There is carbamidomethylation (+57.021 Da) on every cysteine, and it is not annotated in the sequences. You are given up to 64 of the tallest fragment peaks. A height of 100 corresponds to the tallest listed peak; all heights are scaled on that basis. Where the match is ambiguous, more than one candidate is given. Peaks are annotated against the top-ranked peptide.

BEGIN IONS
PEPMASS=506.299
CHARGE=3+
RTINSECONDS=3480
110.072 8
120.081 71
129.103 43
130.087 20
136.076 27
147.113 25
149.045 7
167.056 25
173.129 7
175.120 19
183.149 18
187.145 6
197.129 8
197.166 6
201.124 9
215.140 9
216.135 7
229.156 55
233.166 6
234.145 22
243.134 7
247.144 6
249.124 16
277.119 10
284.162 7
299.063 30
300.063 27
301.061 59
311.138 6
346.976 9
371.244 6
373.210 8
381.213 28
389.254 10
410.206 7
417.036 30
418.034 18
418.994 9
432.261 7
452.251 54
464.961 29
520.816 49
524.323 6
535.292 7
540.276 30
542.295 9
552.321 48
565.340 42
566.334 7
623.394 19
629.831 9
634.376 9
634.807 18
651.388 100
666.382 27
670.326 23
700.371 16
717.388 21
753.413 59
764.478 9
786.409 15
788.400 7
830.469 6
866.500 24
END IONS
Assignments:
120.081	immonium F
129.103	y1-H2O
130.087	y1-NH3
136.076	immonium Y
147.113	y1
173.129	LS-CO internal
187.145	TL-CO internal
197.129	TL-H2O internal
201.124	LS internal
215.140	TL internal
216.135	y2-H2O
234.145	y2
311.138	FY internal
371.244	b3-H2O
373.210	STLA internal
381.213	y3
389.254	b3
410.206	FYV internal
452.251	y4
524.323	a4
535.292	b4-NH3
552.321	b4
565.340	y5
623.394	a5
651.388	b5
666.382	y6
753.413	y7
764.478	b6
866.500	y8
Likeliest peptide: KLFYVLSTLAFSK [99%]
Monoisotopic mass: 1515.8701 Da; Share of listed intensity explained: 53%; Bonds covered: 10 of 12; Protein match: Fanconi anemia group D2 protein (FANCD2, Q9BXW9); Stretches of unproven order: K1-F3

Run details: Sample from Homo sapiens. The digesting enzyme was trypsin. The fragments were produced by HCD.